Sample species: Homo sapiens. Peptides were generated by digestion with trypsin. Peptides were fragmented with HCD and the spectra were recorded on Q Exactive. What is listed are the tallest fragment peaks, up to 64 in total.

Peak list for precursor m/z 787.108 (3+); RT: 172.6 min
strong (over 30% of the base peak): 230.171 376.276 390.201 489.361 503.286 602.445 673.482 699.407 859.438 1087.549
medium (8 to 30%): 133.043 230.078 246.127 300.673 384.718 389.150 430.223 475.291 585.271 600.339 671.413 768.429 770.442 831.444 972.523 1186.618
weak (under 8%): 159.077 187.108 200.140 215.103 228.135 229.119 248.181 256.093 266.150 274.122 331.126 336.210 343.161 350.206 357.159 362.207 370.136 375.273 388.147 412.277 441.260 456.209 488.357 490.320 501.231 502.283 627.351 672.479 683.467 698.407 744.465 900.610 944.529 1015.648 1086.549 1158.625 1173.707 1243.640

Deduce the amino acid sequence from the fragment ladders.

Precursor m/z = 787.108, charge = 3+, neutral mass = 2358.302 Da.

From a start of water plus a proton (19.018), the y ions read from the C-terminal end:
y1 376.276: +357.258 = K(+229.16)
y2 489.361: +113.085 = L/I
y3 602.445: +113.084 = L/I
y4 673.482: +71.037 = A
y6 900.610: +227.128 = a gap that may be A + R, or L/I + N, or Q + V (this step gives no order)
y ion 1173.707: +273.097 = a gap that may be C(+57.02) + L/I, or S + W (this step gives no order)
Spacing between the final y ion and MH+: 1185.60 = an unread stretch

The b ions, taken from the N-terminus, build up from a proton (1.007):
b1 390.201: +389.194 = C(+57.02) with the terminal +229.16
b2 503.286: +113.085 = L/I
b3 600.339: +97.053 = P
b4 699.407: +99.068 = V
b5 859.438: +160.031 = C(+57.02)
b6 972.523: +113.085 = L/I
b7 1087.549: +115.026 = D
b8 1186.618: +99.069 = V
b9 1243.640: +57.022 = G

The complement of y 900.610 lies 216.07 from b 1243.640: a gap that may be D + T, or E + S (this step gives no order)

Combined: (tmt)-C(cam)LPVC(cam)LDVG{216.07}{227.128}ALLK(tmt). These steps give only the mass of each gap. L = Leu or Ile.

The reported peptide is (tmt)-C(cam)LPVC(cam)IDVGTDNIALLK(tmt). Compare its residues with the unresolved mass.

TD accounts for the 216.07 gap (calc. 216.075).
NI accounts for the 227.128 gap (calc. 227.127).
Whole peptide: calculated 2358.306 Da, measured 2358.302.

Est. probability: 0.99
Ion assignments:
y1+	376.276
y2+	489.361
y3+	602.445
y4+	673.482
y6+	900.610
y9+	1173.707
b1+	390.201
b2+	503.286
b3+	600.339
b4+	699.407
b5+	859.438
b6+	972.523
b7+	1087.549
b8+	1186.618
b9+	1243.640
a1+	362.207
a2+	475.291
a4+	671.413
a5+	831.444
a6+	944.529
a8+	1158.625
int(GT)	159.077
int(DV-CO)	187.108
int(NI-CO)	200.140
int(DV)	215.103
int(NI)	228.135
int(ID)	229.119
int(DN)	230.078
int(C(cam)I-CO)	246.127
int(C(cam)I)	274.122
int(TDN)	331.126
int(DNI)	343.161
int(PVC(cam))	357.159
int(GTDN)	388.147
int(C(cam)ID)	389.150
int(PVC(cam)ID)	585.271
imm. C(cam)	133.043
intact tag	230.171